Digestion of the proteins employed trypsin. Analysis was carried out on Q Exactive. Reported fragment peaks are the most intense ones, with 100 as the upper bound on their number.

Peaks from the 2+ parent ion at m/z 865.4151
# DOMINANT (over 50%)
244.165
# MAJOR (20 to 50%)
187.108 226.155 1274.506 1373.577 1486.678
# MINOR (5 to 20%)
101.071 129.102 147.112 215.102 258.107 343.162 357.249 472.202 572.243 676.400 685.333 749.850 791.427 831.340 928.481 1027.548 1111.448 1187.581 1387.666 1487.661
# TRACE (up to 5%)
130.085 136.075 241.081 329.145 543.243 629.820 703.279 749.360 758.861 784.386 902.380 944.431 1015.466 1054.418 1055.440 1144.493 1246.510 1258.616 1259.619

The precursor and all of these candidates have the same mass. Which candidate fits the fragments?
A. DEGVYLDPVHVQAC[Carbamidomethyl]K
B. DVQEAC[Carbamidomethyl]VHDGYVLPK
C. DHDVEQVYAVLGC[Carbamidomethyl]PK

Option B. Counting the matched b and y ions gives 1 for A, 21 for B and 3 for C.

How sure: 0.99
Fragment matches: 101.071 immonium Q, 129.102 y1-H2O, 130.085 y1-NH3, 136.075 immonium Y, 147.112 y1, 187.108 a2, 215.102 b2, 226.155 y2-H2O, 244.165 y2, 258.107 int(QE), 329.145 int(QEA), 343.162 b3, 357.249 y3, 472.202 b4, 543.243 b5, 629.820 y11++, 676.400 y6, 685.333 y12-H2O++, 703.279 b6, 749.360 y13-H2O++, 749.850 y13-NH3++, 791.427 y7, 928.481 y8, 1027.548 y9, 1054.418 b9, 1111.448 b10, 1187.581 y10, 1246.510 a11, 1258.616 y11, 1259.619 y11 isotope, 1274.506 b11, 1373.577 b12, 1387.666 y12, 1486.678 b13